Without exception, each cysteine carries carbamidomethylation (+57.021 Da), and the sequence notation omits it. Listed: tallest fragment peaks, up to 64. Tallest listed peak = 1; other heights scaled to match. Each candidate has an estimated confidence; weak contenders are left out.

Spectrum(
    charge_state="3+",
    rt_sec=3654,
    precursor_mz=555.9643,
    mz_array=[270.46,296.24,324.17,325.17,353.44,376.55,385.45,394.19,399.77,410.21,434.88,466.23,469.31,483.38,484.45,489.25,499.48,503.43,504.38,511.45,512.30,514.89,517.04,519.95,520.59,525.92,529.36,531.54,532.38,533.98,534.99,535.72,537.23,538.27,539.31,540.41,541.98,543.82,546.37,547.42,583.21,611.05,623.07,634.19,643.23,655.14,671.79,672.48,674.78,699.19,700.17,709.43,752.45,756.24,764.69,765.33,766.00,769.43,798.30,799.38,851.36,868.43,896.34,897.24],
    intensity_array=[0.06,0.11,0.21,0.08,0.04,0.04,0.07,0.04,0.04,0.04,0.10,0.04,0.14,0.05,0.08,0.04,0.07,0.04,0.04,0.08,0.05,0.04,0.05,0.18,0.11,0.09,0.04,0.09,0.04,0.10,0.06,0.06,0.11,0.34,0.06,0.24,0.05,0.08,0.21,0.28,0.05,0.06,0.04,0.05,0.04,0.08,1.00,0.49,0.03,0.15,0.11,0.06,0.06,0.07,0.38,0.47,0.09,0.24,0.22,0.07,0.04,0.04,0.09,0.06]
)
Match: HWPFMVVNDAGR[+6.0201]PK[+6.0201], 99%
PTMs: a heavy SILAC label on R12 and a heavy SILAC label on K14
Elemental formula: C64[13C]12H112N22O18S
Calculated mass: 1664.8648 Da
Explained intensity: 40%
Protein: Heat shock cognate 71 kDa protein (Hspa8, P63017)
Position in protein: 89-102
Measured neutral mass: 1664.871 Da
Residues whose order the peaks leave open: P3-M5, N8-D9, G11-K14
Peak assignments:
296.24: a2
324.17: b2
434.88: y8²⁺
469.31: y4
484.45: y9²⁺
540.41: y5
671.79: y12²⁺
699.19: b5
765.33: y13²⁺
769.43: y7
798.30: b6
799.38: b6 M+1
868.43: y8

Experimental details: Taxon: Mus musculus. TtT/GF cells SILAC-labelled (light Arg/Lys vs 13C6 Arg/Lys); vehicle (light) mixed with TGFβ or SB431542 (heavy) samples; proteins fractionated into about 24 fractions; LC-MS/MS on LTQ Orbitrap. Sample conditions: strain: TtT/GF; material: cultured cells; silac mix: vehicle (light) and SB431542 TGFβ receptor I inhibitor (heavy); fraction: fraction 20. Peptides were produced with trypsin as the protease. The mass spectrometer was LTQ Orbitrap. Fragment masses are of low resolution, good to about 0.5 m/z.